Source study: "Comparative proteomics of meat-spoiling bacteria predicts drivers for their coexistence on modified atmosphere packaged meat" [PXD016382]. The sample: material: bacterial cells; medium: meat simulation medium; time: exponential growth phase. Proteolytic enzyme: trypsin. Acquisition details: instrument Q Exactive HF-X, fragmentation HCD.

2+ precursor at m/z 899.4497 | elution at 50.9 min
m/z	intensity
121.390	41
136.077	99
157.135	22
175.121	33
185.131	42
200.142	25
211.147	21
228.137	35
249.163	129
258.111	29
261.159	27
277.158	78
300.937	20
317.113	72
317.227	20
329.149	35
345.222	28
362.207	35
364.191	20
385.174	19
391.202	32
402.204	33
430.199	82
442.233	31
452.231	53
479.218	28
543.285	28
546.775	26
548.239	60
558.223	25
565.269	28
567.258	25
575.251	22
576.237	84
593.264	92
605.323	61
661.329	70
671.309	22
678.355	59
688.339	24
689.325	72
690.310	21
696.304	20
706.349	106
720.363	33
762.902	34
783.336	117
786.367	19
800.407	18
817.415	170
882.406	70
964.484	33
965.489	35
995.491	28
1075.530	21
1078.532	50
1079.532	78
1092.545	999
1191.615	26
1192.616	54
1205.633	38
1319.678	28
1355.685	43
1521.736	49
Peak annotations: 136.077 -> imm(Y); 175.121 -> y1; 200.142 -> int(NI-CO); 211.147 -> int(IP); 228.137 -> int(NI); 249.163 -> a2; 277.158 -> b2; 317.113 -> int(SDN); 364.191 -> b3; 430.199 -> int(LSDN); 452.231 -> y3; 479.218 -> b4; 546.775 -> y9++; 565.269 -> a5; 567.258 -> y4; 575.251 -> b5-H2O; 576.237 -> b5-NH3; 593.264 -> b5; 678.355 -> a6; 688.339 -> b6-H2O; 689.325 -> b6-NH3; 696.304 -> y5; 706.349 -> b6; 783.336 -> y6; 882.406 -> y7; 995.491 -> y8; 1092.545 -> y9; 1205.633 -> y10; 1319.678 -> y11; 1521.736 -> y13
ID: YLSDNIPIVSEDNYR 99%
Calculated mass: 1796.8581 Da; Error: +14.9 ppm; Explained intensity: 66%; Backbone bonds with an ion: 12 of 14; Order not fixed by the main ion series: Y1-L2, N13-Y14